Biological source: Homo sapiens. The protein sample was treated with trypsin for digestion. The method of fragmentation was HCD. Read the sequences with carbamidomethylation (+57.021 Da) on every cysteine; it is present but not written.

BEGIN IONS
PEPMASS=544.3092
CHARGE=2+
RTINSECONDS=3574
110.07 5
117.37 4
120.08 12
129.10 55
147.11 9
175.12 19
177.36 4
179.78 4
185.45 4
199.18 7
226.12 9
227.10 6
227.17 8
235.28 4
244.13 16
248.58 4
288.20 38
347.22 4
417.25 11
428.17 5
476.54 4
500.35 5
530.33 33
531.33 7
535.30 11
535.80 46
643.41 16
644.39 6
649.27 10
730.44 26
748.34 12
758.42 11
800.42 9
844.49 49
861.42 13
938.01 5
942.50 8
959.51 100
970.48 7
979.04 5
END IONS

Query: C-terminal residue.
It is arginine (R).

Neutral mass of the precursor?
1086.604 Da, obtained as 2 × (m/z − 1.00728).

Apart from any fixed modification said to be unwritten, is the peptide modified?
Nope.

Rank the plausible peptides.
KDNSILEIR (99%)

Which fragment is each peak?
175.12 y1
199.18 internal IL-CO
226.12 b2-H2O
227.10 b2-NH3
227.17 internal IL
244.13 b2
288.20 y2
417.25 y3
428.17 b4-NH3
530.33 y4
535.30 precursor-H2O++
535.80 precursor-NH3++
643.41 y5
730.44 y6
800.42 b7
844.49 y7
959.51 y8